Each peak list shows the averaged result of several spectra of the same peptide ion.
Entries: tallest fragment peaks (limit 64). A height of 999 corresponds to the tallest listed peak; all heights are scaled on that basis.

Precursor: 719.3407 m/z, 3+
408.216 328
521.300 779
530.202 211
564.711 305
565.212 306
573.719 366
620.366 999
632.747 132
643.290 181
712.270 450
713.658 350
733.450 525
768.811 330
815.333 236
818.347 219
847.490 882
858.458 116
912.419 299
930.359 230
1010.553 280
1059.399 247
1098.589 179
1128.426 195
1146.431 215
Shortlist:
1) NRPM(+15.99)QGDDESYNLVLNFK (secure, 99%)
PTMs: oxidation on M4
Formula: C92H142N26O32S
Theoretical neutral mass: 2155.0004 Da
Residues the ladder does not order: N1-Q5, G6-D7, N16-K18
Marked peaks:
408.216 y3
521.300 y4
620.366 y5
733.450 y6
847.490 y7
1010.553 y8
643.290 b5
815.333 b7
930.359 b8
1059.399 b9
530.202 b9^2
1146.431 b10
573.719 b10^2
712.270 b12^2
768.811 b13^2
818.347 b14^2
1128.426 b10-18
564.711 b10-18^2
713.658 precursor-17^3
565.212 b10-18^2+i

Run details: Sample: Zea mays. Fragmentation was carried out by CID.